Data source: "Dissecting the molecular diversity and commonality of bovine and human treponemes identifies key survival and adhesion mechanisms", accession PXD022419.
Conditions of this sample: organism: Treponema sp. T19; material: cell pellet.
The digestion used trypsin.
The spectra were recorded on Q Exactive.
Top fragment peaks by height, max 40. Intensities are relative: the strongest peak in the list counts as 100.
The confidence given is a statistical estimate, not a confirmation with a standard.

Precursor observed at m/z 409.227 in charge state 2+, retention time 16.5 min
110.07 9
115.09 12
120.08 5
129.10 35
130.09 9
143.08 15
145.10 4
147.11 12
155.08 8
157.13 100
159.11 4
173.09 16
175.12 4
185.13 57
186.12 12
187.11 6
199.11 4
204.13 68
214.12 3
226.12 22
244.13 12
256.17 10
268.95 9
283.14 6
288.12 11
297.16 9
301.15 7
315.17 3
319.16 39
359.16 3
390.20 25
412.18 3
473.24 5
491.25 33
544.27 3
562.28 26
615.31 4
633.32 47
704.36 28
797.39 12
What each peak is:
* 147.11 = y1
* 204.13 = y2
* 319.16 = y3
* 390.20 = y4
* 491.25 = y5
* 562.28 = y6
* 633.32 = y7
* 704.36 = y8
* 185.13 = b2
* 256.17 = b3
* 129.10 = y1-H2O
* 130.09 = y1-NH3
* 187.11 = y2-NH3
* 301.15 = y3-H2O
* 473.24 = y5-H2O
* 544.27 = y6-H2O
* 615.31 = y7-H2O
* 157.13 = a2
* 115.09 = internal-AA-CO
* 143.08 = internal-AA
* 145.10 = internal-AT-CO
* 155.08 = internal-AT-H2O
* 173.09 = internal-AT
* 214.12 = internal-AAA
* 226.12 = internal-AAT-H2O
* 244.13 = internal-AAT
* 288.12 = internal-TAD
* 315.17 = internal-AAAT
* 359.16 = internal-ATAD
Hits:
* LAAATADGK (confidence 0.99)
Mods: none; Chemical formula: C34H60N10O13; Monoisotopic mass: 816.4341 Da; Intensity explained: 89%; Cleavages seen: 8 of 8; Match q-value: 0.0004; Observed mass: 816.439 Da